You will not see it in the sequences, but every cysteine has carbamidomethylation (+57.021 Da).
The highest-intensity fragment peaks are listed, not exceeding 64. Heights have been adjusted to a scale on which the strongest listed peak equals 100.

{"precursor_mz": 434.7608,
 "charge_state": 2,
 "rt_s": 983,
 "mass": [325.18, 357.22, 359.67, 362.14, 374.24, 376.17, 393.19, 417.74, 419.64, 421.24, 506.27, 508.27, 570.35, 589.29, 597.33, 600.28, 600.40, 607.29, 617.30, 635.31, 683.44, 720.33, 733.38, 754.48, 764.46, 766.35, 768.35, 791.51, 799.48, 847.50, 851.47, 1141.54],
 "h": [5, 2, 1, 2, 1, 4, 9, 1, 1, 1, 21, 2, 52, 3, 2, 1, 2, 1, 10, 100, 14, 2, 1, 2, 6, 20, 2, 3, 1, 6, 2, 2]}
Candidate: NALPVQVK
Est. probability: 98%
Chemical formula: C39H69N11O11
Theoretical neutral mass: 867.5178 Da
Precursor mass error: -12.4 ppm
Share of listed intensity explained: 25%
Backbone bonds with an ion: 4 of 7
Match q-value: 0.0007
Peak labels:
- y5+, 570.35
- y6+, 683.44
- y3-NH3+, 357.22
- y7+, 754.48
- y3+, 374.24

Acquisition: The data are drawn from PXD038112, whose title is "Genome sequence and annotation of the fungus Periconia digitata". In terms of species, the sample is from Periconia digitata. The sample: strain: Y3 (CNCM I-4278); material: mycelium. The digest was prepared with trypsin. The instrument used was timsTOF Pro.